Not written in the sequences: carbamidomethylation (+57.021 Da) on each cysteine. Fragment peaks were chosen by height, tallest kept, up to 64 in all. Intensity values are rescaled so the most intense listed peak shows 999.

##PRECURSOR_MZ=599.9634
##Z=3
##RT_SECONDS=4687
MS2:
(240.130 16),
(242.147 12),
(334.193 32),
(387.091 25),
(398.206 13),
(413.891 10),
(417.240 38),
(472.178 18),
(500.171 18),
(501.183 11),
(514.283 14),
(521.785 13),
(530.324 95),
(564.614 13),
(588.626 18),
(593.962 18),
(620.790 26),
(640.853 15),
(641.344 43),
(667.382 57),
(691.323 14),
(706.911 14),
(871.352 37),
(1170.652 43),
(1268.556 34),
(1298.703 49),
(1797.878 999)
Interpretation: CDQ(-17.03)LQKDFLHLIER (tentative); else CDQLQ(-17.03)KDFLHLIER (doubtful)
The peaks do not settle the modification site.
Assignments, taking the likeliest candidate:
- y5²⁺, 334.193
- b3, 387.091
- y3, 417.240
- a4, 472.178
- b4, 500.171
- y8²⁺, 521.785
- y4, 530.324
- p-H2O³⁺, 593.962
- y10-H2O²⁺, 640.853
- y10-NH3²⁺, 641.344
- y5, 667.382
- b11²⁺, 691.323
- b7, 871.352
- y9, 1170.652
- b10, 1268.556
- y10, 1298.703
- p, 1797.878

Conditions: Enzymatic digestion was performed using trypsin.